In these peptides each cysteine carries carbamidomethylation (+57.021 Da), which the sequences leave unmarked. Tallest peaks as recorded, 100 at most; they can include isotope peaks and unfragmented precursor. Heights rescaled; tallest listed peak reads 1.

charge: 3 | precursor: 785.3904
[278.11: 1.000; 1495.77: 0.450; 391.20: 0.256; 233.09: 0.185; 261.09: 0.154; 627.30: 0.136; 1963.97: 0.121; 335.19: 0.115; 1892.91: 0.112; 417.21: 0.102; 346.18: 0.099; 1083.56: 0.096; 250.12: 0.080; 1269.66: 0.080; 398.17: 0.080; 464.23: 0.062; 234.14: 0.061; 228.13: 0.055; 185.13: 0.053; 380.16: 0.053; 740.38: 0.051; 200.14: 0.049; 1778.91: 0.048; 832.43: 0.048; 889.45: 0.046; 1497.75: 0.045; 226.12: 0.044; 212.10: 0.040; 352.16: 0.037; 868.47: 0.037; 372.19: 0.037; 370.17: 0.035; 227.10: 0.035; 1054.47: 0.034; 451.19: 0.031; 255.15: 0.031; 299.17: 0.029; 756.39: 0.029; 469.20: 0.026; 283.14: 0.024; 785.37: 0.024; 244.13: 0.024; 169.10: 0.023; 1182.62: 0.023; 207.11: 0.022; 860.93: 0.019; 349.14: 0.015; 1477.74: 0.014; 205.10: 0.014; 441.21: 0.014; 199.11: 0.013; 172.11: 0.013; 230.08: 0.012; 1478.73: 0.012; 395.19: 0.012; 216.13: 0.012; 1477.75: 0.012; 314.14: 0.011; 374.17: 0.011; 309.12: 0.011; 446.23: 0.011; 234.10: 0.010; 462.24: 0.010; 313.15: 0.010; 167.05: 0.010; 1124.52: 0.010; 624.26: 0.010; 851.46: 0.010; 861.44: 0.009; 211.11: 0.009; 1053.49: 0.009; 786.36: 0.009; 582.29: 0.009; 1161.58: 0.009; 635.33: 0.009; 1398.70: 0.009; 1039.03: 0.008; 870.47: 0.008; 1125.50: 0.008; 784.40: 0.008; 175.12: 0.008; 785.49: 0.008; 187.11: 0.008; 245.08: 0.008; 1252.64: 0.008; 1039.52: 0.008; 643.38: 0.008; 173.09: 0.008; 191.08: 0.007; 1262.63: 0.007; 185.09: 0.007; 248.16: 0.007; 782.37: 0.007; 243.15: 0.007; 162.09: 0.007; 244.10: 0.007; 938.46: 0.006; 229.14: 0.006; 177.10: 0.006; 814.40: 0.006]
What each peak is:
b_2+ 278.11
y_13+ 1495.77
b_3+ 391.20
b_2-NH3+ 261.09
y_5+ 627.30
y_19+ 1963.97
y_3+ 335.19
y_18+ 1892.91
y_9+ 1083.56
a_2+ 250.12
y_11+ 1269.66
y_4+ 464.23
y_2+ 234.14
int(NL) 228.13
int(LA) 185.13
y_6+ 740.38
int(NL-CO) 200.14
y_15++ 832.43
y_17++ 889.45
int(GPA) 226.12
int(GGP) 212.10
y_7+ 868.47
int(PE) 227.10
int(NLA) 299.17
int(GGPA) 283.14
int(PA) 169.10
y_10+ 1182.62
y_16++ 860.93
int(PE-CO) 199.11
int(N[Deamidated]GG) 230.08
int(PAPE) 395.19
y_2-H2O+ 216.13
y_13-H2O+ 1477.75
b_3-NH3+ 374.17
y_4-H2O+ 446.23
b_4+ 462.24
y_7-NH3+ 851.46
y_11++ 635.33
y_12+ 1398.70
y_20++ 1039.03
int(SV) 187.11
y_11-NH3+ 1252.64
int(NK) 243.15
y_18-NH3++ 938.46
int(NL) 13C 229.14
Best candidate: YNLAN[Deamidated]GGPAPESVTNKIYETSK
ID confidence: 0.98
Also possible: n/a
Molecular formula: C103H160N26O37; Monoisotopic mass: 2353.1438 Da; Explained intensity: 73%; Cleavages seen: 17 of 21; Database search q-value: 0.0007; From protein: Phosphoglucomutase (BJF96_g7742, A0A2J8FEV0); Neutral mass: 2353.149 Da; Residues whose order the peaks leave open: Y1-N2, P8-A9, T14-N15, S21-K22

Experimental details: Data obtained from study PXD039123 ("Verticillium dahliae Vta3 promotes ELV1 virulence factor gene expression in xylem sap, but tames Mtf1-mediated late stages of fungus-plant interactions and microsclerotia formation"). Biological source: Verticillium dahliae JR2. The proteins underwent trypsin digestion. Spectra were acquired on Q Exactive HF. Note that fragments of known charge are reported as if singly charged.